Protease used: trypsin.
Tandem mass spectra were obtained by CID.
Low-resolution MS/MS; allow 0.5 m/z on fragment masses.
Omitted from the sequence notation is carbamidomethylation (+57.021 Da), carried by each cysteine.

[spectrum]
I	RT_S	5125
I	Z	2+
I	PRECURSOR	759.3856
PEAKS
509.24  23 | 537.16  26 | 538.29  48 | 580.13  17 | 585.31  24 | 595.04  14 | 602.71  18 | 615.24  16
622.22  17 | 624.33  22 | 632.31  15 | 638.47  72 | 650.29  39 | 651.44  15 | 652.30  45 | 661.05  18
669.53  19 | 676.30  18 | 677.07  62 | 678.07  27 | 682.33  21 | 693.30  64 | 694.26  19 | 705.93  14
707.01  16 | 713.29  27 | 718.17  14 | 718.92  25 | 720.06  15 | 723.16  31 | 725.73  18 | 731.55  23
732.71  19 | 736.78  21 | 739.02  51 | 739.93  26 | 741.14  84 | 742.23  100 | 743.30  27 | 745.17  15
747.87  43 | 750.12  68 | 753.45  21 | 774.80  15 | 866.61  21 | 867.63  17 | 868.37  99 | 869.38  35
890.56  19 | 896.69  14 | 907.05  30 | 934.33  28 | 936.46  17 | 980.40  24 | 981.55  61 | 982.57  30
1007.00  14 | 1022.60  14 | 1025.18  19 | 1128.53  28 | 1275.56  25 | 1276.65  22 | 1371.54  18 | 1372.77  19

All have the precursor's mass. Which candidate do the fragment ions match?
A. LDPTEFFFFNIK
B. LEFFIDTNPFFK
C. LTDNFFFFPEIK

B, namely LEFFIDTNPFFK. For the b and y ions, the match counts are 1 for A, 13 for B and 3 for C.

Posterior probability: 99%
Peak assignments: y4 (538.29) | y5 (652.30) | y6 (753.45) | y7 (868.37) | y8 (981.55) | y9 (1128.53) | y10 (1275.56) | y10++ (638.47) | b4 (537.16) | b5 (650.29) | b8 (980.40) | b11 (1371.54) | b5-H2O (632.31) | a4 (509.24) | a5 (622.22) | precursor-H2O++ (750.12) | b5 M+1 (651.44) | y7 M+1 (869.38) | y8 M+1 (982.57) | y10 M+1 (1276.65)